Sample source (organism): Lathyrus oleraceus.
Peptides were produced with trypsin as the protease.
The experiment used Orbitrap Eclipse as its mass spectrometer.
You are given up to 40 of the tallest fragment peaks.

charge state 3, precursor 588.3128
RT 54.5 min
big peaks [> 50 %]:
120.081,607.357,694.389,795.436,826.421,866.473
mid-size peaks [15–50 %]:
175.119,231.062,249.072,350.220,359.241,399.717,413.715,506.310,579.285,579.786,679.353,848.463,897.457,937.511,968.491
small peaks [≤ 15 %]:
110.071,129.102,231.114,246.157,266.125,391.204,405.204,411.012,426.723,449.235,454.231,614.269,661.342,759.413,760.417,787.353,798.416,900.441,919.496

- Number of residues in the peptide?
  16 residues.

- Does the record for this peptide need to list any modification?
  No reportable modification.

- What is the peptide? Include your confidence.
  LVHQSNFAATSTFIAR [high]

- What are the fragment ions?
  110.071 (immonium H), 120.081 (immonium F), 175.119 (y1), 246.157 (y2), 266.125 (HQ internal), 350.220 (b3), 359.241 (y3), 405.204 (b7-NH3++), 413.715 (b7++), 449.235 (b8++), 506.310 (y4), 607.357 (y5), 661.342 (b6-H2O), 679.353 (b6), 694.389 (y6), 795.436 (y7), 826.421 (b7), 848.463 (y8-H2O), 866.473 (y8), 897.457 (b8), 919.496 (y9-H2O), 937.511 (y9), 968.491 (b9)

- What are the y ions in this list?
  y1, y2, y3, y4, y5, y6, y7, y8 and y9.

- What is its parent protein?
  monogalactosyldiacylglycerol synthase (KIW84_060695, A0A9D4W2X5, Pisum sativum), residues 220 to 235.